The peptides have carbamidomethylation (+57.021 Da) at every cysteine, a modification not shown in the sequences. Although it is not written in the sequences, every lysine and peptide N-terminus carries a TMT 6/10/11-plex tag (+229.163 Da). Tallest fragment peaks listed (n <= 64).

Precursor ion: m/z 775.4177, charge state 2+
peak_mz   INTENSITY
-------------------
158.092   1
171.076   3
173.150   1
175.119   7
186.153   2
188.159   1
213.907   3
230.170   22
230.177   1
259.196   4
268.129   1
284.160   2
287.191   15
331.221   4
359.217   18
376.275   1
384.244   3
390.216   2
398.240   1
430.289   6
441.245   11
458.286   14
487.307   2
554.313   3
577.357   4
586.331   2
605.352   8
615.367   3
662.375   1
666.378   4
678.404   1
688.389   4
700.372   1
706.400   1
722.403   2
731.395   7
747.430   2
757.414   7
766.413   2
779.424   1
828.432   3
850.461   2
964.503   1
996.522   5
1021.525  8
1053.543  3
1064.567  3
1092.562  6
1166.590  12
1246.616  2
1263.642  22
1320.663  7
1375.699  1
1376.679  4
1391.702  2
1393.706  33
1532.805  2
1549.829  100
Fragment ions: 175.12 y1 | 586.33 y6 | 700.37 y7 | 828.43 y9 | 996.52 y11 | 1053.54 y12 | 1166.59 y13 | 1263.64 y14 | 287.19 b1 | 384.24 b2 | 554.31 b4 | 722.40 b6 | 779.42 b7 | 850.46 b8 | 964.50 b9 | 1021.53 b10 | 1092.56 b11 | 158.09 y1-NH3 | 441.25 y4-NH3 | 1246.62 y14-NH3 | 259.20 a1 | 1064.57 a11 | 766.41 precursor-H2O 2+ | 1549.83 precursor | 268.13 int(PP[Oxidation]G) | 284.16 int(P[Oxidation]GL) | 230.17 whole tag
Peptide: GPP[Oxidation]GPAGANGAP[Oxidation]GLR
Conf.: moderate, 75%
Measured neutral mass: 1548.821 Da

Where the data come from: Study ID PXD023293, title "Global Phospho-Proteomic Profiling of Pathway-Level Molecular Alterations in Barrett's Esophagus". The sample analysed here came from Homo sapiens. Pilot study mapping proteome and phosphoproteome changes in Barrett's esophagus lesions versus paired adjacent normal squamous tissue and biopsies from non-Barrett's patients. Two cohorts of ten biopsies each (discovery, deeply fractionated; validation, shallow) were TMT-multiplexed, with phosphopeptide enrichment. The sample: material: esophageal biopsy; multiplexed: Barrett's esophagus, paired adjacent normal and non-Barrett's control biopsies. The protein sample was treated with trypsin for digestion. MS/MS acquired on Q Exactive HF-X. Note that fragments of known charge are reported as if singly charged.